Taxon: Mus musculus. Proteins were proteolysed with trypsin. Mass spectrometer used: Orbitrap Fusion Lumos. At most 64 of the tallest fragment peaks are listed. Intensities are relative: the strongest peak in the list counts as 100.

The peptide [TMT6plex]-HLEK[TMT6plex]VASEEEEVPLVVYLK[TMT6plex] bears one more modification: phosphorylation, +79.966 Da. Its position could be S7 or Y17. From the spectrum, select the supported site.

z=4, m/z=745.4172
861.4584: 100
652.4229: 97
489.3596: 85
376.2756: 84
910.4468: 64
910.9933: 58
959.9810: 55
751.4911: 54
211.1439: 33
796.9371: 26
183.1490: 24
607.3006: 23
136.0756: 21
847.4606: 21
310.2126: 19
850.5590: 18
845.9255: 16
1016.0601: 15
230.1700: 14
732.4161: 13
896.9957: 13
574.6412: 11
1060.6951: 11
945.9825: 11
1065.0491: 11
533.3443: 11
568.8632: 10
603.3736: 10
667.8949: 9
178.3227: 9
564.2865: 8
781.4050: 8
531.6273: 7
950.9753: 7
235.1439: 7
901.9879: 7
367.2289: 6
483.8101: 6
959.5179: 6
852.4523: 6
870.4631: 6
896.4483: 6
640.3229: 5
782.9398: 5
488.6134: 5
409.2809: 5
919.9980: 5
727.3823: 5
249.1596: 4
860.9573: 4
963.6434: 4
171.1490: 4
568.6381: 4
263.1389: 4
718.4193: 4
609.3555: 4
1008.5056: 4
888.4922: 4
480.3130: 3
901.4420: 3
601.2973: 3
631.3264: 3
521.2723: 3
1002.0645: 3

With the modification on S7 there is a fit to y3 at 652.4229, b11²⁺ at 910.4468 and b12²⁺ at 959.9810; with it on Y17 there is not. The modification resides on S7; written in full, [TMT6plex]-HLEK[TMT6plex]VAS[Phospho]EEEEVPLVVYLK[TMT6plex].

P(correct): 99%
Peaks accounted for: 861.46: b11-H3PO4²⁺ | 652.42: y3 | 489.36: y2 | 376.28: y1 | 910.45: b11²⁺ | 910.99: b12-H3PO4²⁺ | 959.98: b12²⁺ | 751.49: y4 | 211.14: PL internal | 796.94: b10-H3PO4²⁺ | 183.15: PL-CO internal | 607.30: b11³⁺ | 136.08: immonium Y | 310.21: VPL internal | 850.56: y5 | 845.93: b10²⁺ | 1016.06: b14-H3PO4²⁺ | 230.17: whole tag | 732.42: b9-H3PO4²⁺ | 1060.70: y7 | 1065.05: b14²⁺ | 533.34: b5²⁺ | 568.86: b6²⁺ | 603.37: b7-H3PO4²⁺ | 667.89: b8-H3PO4²⁺ | 564.29: b10³⁺ | 781.41: b9²⁺ | 950.98: b12-H2O²⁺ | 235.14: VY-CO internal | 367.23: b1 | 483.81: b4²⁺ | 959.52: b13-H3PO4²⁺ | 640.32: b12³⁺ | 409.28: VPLV internal | 963.64: y6 | 263.14: VY internal | 609.36: b3 | 1008.51: b13²⁺ | 480.31: b2 | 901.44: b11-H2O²⁺ | 521.27: b9³⁺